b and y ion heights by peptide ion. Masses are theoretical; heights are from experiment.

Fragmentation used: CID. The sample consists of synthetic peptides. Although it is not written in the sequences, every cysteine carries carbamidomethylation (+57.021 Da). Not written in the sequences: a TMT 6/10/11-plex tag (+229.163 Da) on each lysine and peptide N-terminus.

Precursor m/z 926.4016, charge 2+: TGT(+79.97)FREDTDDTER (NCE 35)
304.162 <3> = y2
331.218 <3> = b1
388.239 <7> = b2
405.209 <81> = y3
520.236 <100> = y4
569.253 <3> = b3
609.274 <3> = b8++
635.263 <9> = y5
642.279 <2> = y10++
666.787 <5> = b9++
716.322 <1> = b4
724.301 <2> = b10++
732.786 <2> = y11++
736.311 <91> = y6
761.296 <2> = y12++
774.824 <5> = b11++
839.346 <8> = b12++
851.338 <29> = y7
872.423 <12> = b5
980.380 <12> = y8
1001.465 <15> = b6
1116.492 <56> = b7
1136.481 <7> = y9
1217.540 <4> = b8
1283.550 <25> = y10
1332.567 <62> = b9
1447.594 <45> = b10
1521.585 <1> = y12
1677.684 <12> = b12

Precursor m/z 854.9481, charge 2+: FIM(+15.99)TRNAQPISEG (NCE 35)
292.114 <7> = y3
377.239 <17> = b1
405.198 <3> = y4
486.249 <3> = y9++
490.323 <18> = b2
502.251 <52> = y5
504.779 <5> = b6++
536.773 <5> = y10++
540.297 <5> = b7++
604.326 <33> = b8++
610.290 <7> = y11++
630.309 <12> = y6
637.358 <13> = b3
652.853 <43> = b9++
666.832 <10> = y12++
701.346 <7> = y7
709.395 <80> = b10++
738.406 <15> = b4
752.911 <38> = b11++
815.389 <13> = y8
817.432 <100> = b12++
894.507 <3> = b5
971.490 <8> = y9
1008.550 <3> = b6
1072.538 <8> = y10
1079.587 <8> = b7
1207.646 <53> = b8
1219.574 <8> = y11
1332.658 <8> = y12

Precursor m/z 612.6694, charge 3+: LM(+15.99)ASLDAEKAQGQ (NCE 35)
204.098 <6> = y2
332.156 <5> = y3
343.254 <2> = b1
403.194 <9> = y4
445.251 <1> = y6++
480.769 <4> = y7++
490.290 <3> = b2
561.327 <6> = b3
594.825 <13> = y9++
638.341 <5> = y10++
648.359 <2> = b4
673.859 <2> = y11++
717.407 <55> = b9++
747.377 <2> = y12++
752.926 <58> = b10++
760.451 <3> = y5
761.443 <4> = b5
816.955 <100> = b11++
845.466 <31> = b12++
876.470 <4> = b6
889.494 <2> = y6
947.507 <1> = b7